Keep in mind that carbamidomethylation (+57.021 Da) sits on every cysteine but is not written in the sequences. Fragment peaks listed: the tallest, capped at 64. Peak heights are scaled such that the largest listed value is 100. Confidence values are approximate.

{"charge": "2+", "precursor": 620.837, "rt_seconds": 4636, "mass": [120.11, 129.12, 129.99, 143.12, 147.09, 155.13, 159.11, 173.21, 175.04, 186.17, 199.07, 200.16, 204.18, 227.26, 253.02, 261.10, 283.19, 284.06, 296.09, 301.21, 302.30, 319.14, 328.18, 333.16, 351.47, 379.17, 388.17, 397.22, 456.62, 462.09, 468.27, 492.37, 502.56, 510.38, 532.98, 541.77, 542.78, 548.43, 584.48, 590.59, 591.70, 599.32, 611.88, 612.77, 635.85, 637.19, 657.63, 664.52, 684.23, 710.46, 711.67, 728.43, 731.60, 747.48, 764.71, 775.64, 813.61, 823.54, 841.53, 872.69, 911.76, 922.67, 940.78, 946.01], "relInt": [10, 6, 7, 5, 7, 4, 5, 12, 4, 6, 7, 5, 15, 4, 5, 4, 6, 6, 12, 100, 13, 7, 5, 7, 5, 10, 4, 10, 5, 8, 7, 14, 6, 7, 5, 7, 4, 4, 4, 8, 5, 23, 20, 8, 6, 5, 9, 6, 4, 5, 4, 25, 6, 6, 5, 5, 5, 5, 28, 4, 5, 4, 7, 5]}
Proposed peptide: (+43.01)-DHTLFALVPGK, high
Modifications: carbamylation on the N-terminus; Elemental formula: C57H89N15O16; Monoisotopic mass: 1239.6612 Da; Share of listed intensity explained: 50%; Bonds covered: 10 of 10; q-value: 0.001; From protein: Large ribosomal subunit protein bL27 (rpmA, A9VYM7); Protein's organism: Methylorubrum extorquens; Order not fixed by the main ion series: none
Labelled peaks:
m/z 147.09: y(1)
m/z 204.18: y(2)
m/z 301.21: y(3)
m/z 584.48: y(6)
m/z 731.60: y(7)
m/z 159.11: b(1)
m/z 296.09: b(2)
m/z 397.22: b(3)
m/z 510.38: b(4)
m/z 728.43: b(6)
m/z 841.53: b(7)
m/z 186.17: y(2)-H2O
m/z 379.17: b(3)-H2O
m/z 492.37: b(4)-H2O
m/z 710.46: b(6)-H2O
m/z 823.54: b(7)-H2O
m/z 611.88: parent-H2O^2
m/z 120.11: Imm-F

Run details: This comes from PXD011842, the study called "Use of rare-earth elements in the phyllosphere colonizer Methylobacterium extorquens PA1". The specimen is from Methylorubrum extorquens PA1. Recorded for this sample: strain: PA1; material: bacterial cells. Proteolysis: trypsin. Run on Orbitrap Fusion, fragmented with HCD. Fragment m/z values are accurate only to about 0.5.